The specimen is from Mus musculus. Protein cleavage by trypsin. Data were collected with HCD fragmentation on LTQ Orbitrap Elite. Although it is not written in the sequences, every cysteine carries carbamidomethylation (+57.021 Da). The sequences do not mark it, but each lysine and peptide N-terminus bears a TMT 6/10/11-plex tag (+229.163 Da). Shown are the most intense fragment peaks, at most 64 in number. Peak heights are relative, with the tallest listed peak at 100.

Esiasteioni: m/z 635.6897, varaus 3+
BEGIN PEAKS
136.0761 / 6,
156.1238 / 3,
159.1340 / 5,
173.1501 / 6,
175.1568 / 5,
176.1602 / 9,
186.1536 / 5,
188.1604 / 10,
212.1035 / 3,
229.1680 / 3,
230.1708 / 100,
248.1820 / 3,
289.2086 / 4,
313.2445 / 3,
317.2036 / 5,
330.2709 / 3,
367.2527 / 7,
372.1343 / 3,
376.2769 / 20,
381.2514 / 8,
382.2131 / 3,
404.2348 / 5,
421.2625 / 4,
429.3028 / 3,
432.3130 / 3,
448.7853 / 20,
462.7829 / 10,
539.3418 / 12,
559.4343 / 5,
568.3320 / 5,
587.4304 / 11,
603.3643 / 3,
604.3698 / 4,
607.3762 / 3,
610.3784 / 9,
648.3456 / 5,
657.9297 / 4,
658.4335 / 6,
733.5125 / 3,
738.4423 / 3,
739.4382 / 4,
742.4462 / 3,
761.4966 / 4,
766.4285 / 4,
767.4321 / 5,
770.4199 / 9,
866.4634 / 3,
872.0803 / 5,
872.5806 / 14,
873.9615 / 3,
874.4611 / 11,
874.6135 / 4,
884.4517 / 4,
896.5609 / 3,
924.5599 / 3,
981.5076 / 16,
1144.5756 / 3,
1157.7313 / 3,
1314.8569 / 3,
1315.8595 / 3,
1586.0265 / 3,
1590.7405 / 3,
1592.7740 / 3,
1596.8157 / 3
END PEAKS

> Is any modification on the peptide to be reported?
No modifications to list.

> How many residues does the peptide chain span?
10 residues long.

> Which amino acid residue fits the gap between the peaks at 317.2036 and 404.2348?
The interval measures 87.0312 and matches serine (S), residue mass 87.0320.

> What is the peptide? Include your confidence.
SSKYPNCAYK, 99%

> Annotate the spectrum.
| m/z | ion |
|---|---|
| 230.1708 | tag ion |
| 376.2769 | y1 |
| 981.5076 | y6 |
| 539.3418 | y2 |
| 462.7829 | b4 2+ |
| 610.3784 | y3 |
| 381.2514 | b3 2+ |
| 136.0761 | immonium Y |
| 568.3320 | b6 2+ |
| 317.2036 | b1 |
| 648.3456 | b7 2+ |
| 404.2348 | b2 |
| 761.4966 | b3 |
| 884.4517 | y5 |
| 289.2086 | a1 |
| 1144.5756 | y7 |
| 896.5609 | a4 |
| 924.5599 | b4 |
| 372.1343 | int PNC |

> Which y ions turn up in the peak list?
y1, y2, y3, y5, y6 and y7.

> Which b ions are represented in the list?
b1, b2, b3, b4, b6 and b7.

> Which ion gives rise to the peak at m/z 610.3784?
Ion: y3. m/z: 610.3784. Corresponds to the last 3 residues (AYK), charge 1+.